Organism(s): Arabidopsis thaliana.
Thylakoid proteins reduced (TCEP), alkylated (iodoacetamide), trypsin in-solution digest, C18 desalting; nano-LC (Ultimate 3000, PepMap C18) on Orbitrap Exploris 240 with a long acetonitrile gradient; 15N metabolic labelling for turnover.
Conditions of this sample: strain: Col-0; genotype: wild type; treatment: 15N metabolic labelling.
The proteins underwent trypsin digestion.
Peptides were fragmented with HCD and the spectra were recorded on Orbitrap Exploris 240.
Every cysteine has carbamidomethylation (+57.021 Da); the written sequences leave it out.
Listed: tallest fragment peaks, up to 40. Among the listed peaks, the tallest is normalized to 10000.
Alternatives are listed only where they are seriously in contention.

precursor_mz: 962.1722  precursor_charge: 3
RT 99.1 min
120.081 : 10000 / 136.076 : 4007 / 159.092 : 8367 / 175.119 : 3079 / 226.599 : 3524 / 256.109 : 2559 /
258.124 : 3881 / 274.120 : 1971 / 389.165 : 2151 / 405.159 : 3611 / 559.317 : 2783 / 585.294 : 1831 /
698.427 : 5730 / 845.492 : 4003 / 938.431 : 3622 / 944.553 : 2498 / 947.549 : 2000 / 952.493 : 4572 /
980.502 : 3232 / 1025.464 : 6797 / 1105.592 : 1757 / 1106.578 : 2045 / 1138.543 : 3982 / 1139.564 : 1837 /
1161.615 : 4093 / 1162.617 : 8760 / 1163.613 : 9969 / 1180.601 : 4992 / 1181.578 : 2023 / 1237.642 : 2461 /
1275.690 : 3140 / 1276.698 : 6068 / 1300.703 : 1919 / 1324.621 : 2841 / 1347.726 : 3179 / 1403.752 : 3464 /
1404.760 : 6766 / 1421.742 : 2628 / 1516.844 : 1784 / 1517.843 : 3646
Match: VFSAHFGQLSIIFLWLSGMYFHGAR
Probability: 0.90
Modifications: none
Molecular formula: C140H198N34O31S
Calculated mass: 2883.4683 Da
Precursor error: +9.2 ppm
Share of listed intensity explained: 28%
Neutral mass: 2883.495 Da
Order not shown by the fragments: V1-I12, F13-L14, G18-A24
Annotation: 120.081 -> imm(F), 159.092 -> imm(W), 1025.464 -> y9, 136.076 -> imm(Y), 1138.543 -> y10, 938.431 -> y8, 175.119 -> y1, 1324.621 -> y11, 1300.703 -> b12